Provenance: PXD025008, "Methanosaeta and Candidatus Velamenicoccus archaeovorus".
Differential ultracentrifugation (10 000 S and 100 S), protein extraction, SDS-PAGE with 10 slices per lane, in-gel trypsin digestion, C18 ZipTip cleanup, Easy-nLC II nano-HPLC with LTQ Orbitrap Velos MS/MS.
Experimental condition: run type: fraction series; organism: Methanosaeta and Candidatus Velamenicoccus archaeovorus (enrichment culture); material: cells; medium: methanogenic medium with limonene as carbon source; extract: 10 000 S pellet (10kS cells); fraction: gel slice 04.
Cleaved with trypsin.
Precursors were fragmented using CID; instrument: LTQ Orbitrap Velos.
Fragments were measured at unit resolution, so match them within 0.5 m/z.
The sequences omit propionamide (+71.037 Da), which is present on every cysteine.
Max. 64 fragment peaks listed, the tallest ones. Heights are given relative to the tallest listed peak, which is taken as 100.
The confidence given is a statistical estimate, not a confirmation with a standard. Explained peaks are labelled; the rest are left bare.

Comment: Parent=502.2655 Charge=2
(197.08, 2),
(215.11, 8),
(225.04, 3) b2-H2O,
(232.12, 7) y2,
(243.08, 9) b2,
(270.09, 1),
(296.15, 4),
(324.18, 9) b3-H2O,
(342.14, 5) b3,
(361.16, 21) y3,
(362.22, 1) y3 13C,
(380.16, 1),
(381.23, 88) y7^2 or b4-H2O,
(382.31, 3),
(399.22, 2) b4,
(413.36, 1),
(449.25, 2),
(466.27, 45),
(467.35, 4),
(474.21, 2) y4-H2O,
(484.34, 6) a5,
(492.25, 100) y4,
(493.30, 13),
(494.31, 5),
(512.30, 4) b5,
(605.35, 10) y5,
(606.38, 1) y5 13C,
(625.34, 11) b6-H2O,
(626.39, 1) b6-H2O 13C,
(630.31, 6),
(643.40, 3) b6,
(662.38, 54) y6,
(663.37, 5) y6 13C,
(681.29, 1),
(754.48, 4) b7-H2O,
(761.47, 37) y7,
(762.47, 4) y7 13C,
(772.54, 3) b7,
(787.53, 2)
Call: EIVGLMEGR
P(correct): 0.99
PTMs: none
Molecular formula: C42H74N12O14S
Explained intensity: 80%
Order not shown by the fragments: E1-I2, G8-R9